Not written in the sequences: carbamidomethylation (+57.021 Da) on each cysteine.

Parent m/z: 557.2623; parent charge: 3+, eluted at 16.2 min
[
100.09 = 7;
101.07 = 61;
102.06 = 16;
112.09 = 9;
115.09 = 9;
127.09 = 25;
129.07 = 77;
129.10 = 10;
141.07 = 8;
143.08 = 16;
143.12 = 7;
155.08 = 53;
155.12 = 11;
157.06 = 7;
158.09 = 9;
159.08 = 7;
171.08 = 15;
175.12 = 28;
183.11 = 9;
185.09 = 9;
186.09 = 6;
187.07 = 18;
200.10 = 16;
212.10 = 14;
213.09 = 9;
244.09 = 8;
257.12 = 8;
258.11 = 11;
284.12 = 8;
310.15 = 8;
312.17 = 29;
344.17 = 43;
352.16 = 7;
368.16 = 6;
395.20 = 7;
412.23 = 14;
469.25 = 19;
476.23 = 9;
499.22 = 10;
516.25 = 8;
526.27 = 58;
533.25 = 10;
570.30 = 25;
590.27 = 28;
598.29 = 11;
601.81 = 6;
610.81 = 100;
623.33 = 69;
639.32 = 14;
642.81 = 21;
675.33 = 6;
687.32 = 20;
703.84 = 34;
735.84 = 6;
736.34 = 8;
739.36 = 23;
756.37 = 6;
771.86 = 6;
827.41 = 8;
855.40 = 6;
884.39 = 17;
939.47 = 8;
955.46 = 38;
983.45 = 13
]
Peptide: GAAGEP[+15.9949]GRDGVPGGP[+15.9949]GMR
Certainty: favoured, 65%
Observed mass: 1668.765 Da
Fragment annotation: 101.07: a2, 102.06: immonium E, 112.09: immonium R-NH3, 129.07: b2, 158.09: y1-NH3, 175.12: y1, 200.10: b3, 212.10: int(PGG), 257.12: b4, 258.11: int(AGE), 344.17: y7^2+, 368.16: b5-H2O, 476.23: y4, 499.22: int(P[+15.9949]GRDG), 533.25: y5, 590.27: y6, 598.29: int(P[+15.9949]GRDGV), 642.81: y13^2+, 687.32: y7, 735.84: y15^2+, 736.34: y15^2+ M+1, 884.39: b10, 955.46: a11, 983.45: b11

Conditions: The sample was obtained from Homo sapiens. The sample: material: Achilles tendon; extract: fascicle (laser capture). Cleavage enzyme: trypsin. Spectra from Q Exactive.